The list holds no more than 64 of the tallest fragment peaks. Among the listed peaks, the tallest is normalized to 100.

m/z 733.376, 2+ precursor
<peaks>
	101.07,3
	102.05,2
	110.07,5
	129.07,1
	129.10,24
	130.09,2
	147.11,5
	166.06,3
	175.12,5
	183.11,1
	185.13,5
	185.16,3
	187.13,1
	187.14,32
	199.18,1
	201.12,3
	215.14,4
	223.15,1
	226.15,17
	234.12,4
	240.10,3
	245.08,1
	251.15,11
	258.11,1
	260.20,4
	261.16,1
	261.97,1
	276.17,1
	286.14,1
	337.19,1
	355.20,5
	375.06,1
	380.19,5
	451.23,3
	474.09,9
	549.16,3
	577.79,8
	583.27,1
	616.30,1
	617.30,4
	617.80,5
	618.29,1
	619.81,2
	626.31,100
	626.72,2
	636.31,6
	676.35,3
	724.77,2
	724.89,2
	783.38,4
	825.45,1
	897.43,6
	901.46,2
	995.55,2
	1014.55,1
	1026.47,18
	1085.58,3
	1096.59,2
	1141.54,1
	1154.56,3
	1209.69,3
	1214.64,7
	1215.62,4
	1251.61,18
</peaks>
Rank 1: TIPKENFSC(+57.02)LTR (prob. 99%)
Chemical formula: C63H104N18O20S
Backbone bonds with an ion: 8 of 11
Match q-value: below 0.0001
Fragment annotation: 175.12: y1 +R, 276.17: y2 +T, 636.31: y5 +SC(+57.02)L, 783.38: y6 +F, 897.43: y7 +N, 1026.47: y8 +E, 1154.56: y9 +K, 577.79: y9++, 1251.61: y10 +P, 626.31: y10++, 215.14: b2 +TI, 617.30: y10-H2O++, 617.80: y10-NH3++, 187.14: a2, 226.15: int PK, 337.19: int PKE-H2O, 355.20: int PKE, 616.30: int PKENF, 102.05: immonium E

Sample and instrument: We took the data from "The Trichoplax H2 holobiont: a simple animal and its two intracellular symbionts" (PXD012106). This one is from Trichoplax sp. H2. Experimental condition: material: whole animals. Peptides were produced with trypsin as the protease. Instrument: Q Exactive; fragmentation: HCD.